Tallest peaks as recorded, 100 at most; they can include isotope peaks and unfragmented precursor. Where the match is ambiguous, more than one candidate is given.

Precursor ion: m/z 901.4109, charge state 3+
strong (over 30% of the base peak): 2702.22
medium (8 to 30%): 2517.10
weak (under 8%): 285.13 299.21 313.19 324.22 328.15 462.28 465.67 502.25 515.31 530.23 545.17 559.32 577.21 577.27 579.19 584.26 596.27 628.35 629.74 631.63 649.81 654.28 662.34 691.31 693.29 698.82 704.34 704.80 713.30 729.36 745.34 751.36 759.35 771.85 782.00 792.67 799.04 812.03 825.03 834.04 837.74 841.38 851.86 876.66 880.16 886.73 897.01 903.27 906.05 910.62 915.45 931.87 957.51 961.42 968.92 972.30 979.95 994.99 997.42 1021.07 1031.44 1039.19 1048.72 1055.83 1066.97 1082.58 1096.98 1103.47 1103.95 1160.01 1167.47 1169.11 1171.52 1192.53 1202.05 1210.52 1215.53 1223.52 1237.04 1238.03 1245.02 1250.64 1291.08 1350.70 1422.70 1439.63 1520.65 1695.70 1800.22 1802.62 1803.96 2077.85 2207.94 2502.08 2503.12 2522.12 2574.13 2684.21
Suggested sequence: GKPTLESSSDAMTVVLSTDYANSYK plus a calcium ion in place of two protons (+37.947 Da), site not determined 35%; anything else 65%
Peak labels: 745.34 y6+ | 961.42 y8+ | 1103.47 y20++ | 1160.01 y21++ | 1210.52 y22++ | 2517.10 y23+ | 1031.44 y9-NH3+ | 713.30 b14-NH3++ | 2702.22 parent+

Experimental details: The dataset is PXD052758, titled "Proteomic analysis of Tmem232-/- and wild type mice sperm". The sample was sourced from Mus musculus. The sample: material: sperm from caudal epididymis; time: 8 weeks old; multiplexed genotypes: Tmem232 knockout and wild type. Protein cleavage by trypsin. Which instrument? timsTOF Pro. Processing: isotope clusters collapsed and converted to charge 1; other peaks left as measured.